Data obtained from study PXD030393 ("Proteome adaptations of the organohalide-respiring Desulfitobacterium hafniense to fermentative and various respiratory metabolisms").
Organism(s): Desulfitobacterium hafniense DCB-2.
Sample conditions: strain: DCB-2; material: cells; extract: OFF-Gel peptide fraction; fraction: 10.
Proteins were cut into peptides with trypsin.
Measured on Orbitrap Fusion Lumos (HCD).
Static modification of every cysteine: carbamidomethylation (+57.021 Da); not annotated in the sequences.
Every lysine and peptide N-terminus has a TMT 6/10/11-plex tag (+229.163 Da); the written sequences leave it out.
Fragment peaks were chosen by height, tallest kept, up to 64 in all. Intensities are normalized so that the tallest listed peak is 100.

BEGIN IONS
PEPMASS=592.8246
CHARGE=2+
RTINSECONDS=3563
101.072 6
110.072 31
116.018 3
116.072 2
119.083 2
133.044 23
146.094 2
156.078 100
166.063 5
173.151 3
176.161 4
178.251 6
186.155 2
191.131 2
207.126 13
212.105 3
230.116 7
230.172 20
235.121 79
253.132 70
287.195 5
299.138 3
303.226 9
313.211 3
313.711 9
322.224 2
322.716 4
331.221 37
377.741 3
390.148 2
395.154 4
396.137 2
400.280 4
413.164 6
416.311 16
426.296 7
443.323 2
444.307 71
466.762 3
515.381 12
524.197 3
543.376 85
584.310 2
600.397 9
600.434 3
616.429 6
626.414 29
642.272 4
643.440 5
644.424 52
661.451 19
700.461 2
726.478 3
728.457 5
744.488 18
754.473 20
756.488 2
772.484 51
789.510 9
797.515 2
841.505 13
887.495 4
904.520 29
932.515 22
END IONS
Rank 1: TIVTQCPH
Assignment confidence: confident, 99%
Modifications: only the fixed ones
Monoisotopic mass: 1183.6222 Da
Intensity explained: 84%
Source protein: 4Fe-4S ferredoxin-type domain-containing protein (Dhaf_2860, B8FXG4)
Taxon: Desulfitobacterium hafniense
Neutral mass: 1183.635 Da
Cleavage: one end was not made by the enzyme
Peak assignments:
imm. Q: 101.072
imm. H: 110.072
imm. C(cam): 133.044
y1: 156.078
internal-TQ-H2O: 212.105
internal-TQ: 230.116
cleaved tag: 230.172
y2-H2O: 235.121
y2: 253.132
a1: 303.226
b1: 331.221
internal-TQC: 390.148
y3-H2O: 395.154
y3: 413.164
a2: 416.311
b2-H2O: 426.296
b2: 444.307
a3: 515.381
y4-NH3: 524.197
b3: 543.376
prec-NH3++: 584.310
a4: 616.429
b4-H2O: 626.414
y5: 642.272
b4: 644.424
a5: 744.488
b5-H2O: 754.473
b5: 772.484
a6: 904.520
b6: 932.515